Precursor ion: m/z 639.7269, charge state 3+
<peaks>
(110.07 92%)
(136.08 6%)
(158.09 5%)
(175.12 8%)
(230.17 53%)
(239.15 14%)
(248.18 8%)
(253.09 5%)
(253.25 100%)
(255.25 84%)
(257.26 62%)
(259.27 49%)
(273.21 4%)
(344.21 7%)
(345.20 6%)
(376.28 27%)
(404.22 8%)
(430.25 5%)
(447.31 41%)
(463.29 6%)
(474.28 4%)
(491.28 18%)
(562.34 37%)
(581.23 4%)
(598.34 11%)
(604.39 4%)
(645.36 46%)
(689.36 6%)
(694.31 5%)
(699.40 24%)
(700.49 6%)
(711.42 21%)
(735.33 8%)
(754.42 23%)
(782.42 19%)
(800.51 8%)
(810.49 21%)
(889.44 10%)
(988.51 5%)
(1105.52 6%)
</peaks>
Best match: [+229.1629]-EAPAIVHAVPVK[+100.0160]K[+229.1629] (medium)
Peak identities:
mz,ion
110.07,Imm-H
230.17,tag ion
376.28,y1
430.25,b2
474.28,b7++
598.34,b4
604.39,y2
711.42,b5
800.51,y4
810.49,b6

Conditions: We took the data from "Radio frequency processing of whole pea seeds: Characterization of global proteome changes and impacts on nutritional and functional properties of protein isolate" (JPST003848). The sample was obtained from Lathyrus oleraceus subsp. oleraceus. Sample conditions: material: seed protein isolate. Digestion of the proteins employed trypsin. Instrument: Q Exactive.